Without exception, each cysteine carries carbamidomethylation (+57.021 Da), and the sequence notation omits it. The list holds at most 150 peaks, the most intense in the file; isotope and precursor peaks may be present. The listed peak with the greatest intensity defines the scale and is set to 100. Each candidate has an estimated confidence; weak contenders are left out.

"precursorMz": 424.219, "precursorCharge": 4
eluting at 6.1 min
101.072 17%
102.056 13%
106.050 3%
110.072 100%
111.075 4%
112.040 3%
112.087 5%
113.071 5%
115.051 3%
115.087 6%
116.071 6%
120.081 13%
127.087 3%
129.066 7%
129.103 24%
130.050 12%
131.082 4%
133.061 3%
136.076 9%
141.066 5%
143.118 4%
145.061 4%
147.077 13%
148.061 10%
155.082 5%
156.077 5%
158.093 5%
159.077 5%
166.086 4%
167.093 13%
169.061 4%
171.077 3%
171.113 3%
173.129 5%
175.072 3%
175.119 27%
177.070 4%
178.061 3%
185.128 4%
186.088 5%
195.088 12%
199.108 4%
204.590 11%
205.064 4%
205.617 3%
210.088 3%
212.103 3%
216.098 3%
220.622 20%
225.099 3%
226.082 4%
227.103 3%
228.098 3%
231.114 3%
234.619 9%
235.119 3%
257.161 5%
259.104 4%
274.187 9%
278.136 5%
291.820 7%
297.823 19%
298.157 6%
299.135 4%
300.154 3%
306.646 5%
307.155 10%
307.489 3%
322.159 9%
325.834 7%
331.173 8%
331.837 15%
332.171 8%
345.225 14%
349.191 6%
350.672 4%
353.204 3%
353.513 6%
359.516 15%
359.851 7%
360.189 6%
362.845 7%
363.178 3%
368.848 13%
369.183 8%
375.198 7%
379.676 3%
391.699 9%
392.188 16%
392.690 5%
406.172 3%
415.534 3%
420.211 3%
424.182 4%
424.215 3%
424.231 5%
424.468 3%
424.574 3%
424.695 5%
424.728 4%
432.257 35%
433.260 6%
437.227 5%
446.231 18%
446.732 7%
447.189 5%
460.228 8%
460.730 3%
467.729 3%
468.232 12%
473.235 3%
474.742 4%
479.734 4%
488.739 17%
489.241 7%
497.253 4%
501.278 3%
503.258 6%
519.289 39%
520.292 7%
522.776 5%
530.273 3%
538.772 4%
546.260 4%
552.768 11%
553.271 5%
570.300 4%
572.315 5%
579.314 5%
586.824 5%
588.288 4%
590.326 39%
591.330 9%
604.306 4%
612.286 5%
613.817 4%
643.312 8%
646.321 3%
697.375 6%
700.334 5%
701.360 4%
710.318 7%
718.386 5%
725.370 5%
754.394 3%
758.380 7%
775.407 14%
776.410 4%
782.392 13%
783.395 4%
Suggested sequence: SSRHSGIGHGQASSAVR, very strong, 99%
Modifications: none | Monoisotopic mass: 1692.8404 Da | Intensity explained: 55% | Observed mass: 1692.847 Da | Residues whose order the peaks leave open: none
Assignments: 101.072 immonium Q, 110.072 immonium H, 111.075 immonium H M+1, 112.087 immonium R-NH3, 131.082 int. AS-CO, 141.066 int. AS-H2O, 143.118 int. GI-CO, 145.061 int. SG, 147.077 a2, 158.093 y1-NH3, 159.077 int. AS, 167.093 int. GH-CO, 171.113 int. GI, 175.072 b2, 175.119 y1, 186.088 int. GQ, 195.088 int. GH, 225.099 int. HS, 234.619 b4²⁺, 235.119 b4²⁺ M+1, 257.161 y2-NH3, 274.187 y2, 278.136 b5²⁺, 306.646 b6²⁺, 307.155 b9³⁺, 307.489 b9³⁺ M+1, 331.173 b3, 345.225 y3, 368.848 b11³⁺, 369.183 b11³⁺ M+1, 391.699 b8²⁺, 424.215 prec⁴⁺, 424.468 prec⁴⁺ M+1, 432.257 y4, 433.260 y4 M+1, 460.228 b9²⁺, 460.730 b9²⁺ M+1, 468.232 b4, 479.734 b10-H2O²⁺, 488.739 b10²⁺, 489.241 b10²⁺ M+1, 501.278 y5-H2O, 519.289 y5, 520.292 y5 M+1, 552.768 b11²⁺, 553.271 b11²⁺ M+1, 570.300 y12²⁺, 572.315 y6-H2O, 588.288 b12²⁺, 590.326 y6, 591.330 y6 M+1, 612.286 b6, 613.817 y13²⁺, 697.375 a7, 701.360 y7-NH3, 718.386 y7, 725.370 b7, 754.394 a8, 758.380 y8-NH3, 775.407 y8, 776.410 y8 M+1, 782.392 b8, 783.395 b8 M+1

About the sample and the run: The sample was obtained from Homo sapiens. Recorded for this sample: strain: HEK293; material: cells; method: SILAC labelling; fraction: 01. Fragmentation: HCD.